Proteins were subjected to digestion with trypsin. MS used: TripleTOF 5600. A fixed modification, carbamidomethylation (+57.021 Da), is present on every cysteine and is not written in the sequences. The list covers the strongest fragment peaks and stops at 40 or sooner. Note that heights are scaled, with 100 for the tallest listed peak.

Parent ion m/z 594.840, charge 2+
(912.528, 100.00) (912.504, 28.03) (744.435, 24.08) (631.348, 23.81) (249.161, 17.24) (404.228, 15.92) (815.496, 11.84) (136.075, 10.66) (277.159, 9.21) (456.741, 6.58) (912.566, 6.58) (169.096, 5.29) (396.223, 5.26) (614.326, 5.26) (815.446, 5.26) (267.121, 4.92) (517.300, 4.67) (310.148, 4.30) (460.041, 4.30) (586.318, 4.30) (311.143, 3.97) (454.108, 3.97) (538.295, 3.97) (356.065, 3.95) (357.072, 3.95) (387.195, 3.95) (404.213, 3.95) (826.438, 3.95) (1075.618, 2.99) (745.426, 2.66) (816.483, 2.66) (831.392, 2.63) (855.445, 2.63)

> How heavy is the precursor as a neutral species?
That works out to 1187.665 Da: (m/z − 1.00728) × 2.

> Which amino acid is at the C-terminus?
R = arginine.

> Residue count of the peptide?
11 amino acid residues.

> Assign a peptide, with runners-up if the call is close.
LYPALNLASAR (confidence 0.99)

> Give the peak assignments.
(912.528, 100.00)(y9) (912.504, 28.03)(unknown) (744.435, 24.08)(y7) (631.348, 23.81)(y6) (249.161, 17.24)(a2) (404.228, 15.92)(y4) (815.496, 11.84)(unknown) (136.075, 10.66)(imm. Y) (277.159, 9.21)(b2) (456.741, 6.58)(unknown) (912.566, 6.58)(unknown) (169.096, 5.29)(internal PA) (396.223, 5.26)(internal PALN) (614.326, 5.26)(y6-NH3) (815.446, 5.26)(unknown) (267.121, 4.92)(unknown) (517.300, 4.67)(y5) (310.148, 4.30)(unknown) (460.041, 4.30)(unknown) (586.318, 4.30)(parent-NH3++) (311.143, 3.97)(unknown) (454.108, 3.97)(unknown) (538.295, 3.97)(y10++) (356.065, 3.95)(unknown) (357.072, 3.95)(unknown) (387.195, 3.95)(y4-NH3) (404.213, 3.95)(unknown) (826.438, 3.95)(unknown) (1075.618, 2.99)(unknown) (745.426, 2.66)(unknown) (816.483, 2.66)(unknown) (831.392, 2.63)(unknown) (855.445, 2.63)(unknown)

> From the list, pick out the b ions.
b2.

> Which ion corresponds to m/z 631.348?
The m/z 631.348 peak is y6, meaning the last 6 residues (NLASAR), charge 1+.

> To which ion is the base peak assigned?
Ion y9 is the peak at m/z 912.528: the last 9 residues (PALNLASAR), charge 1+.

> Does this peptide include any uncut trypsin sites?
None were missed.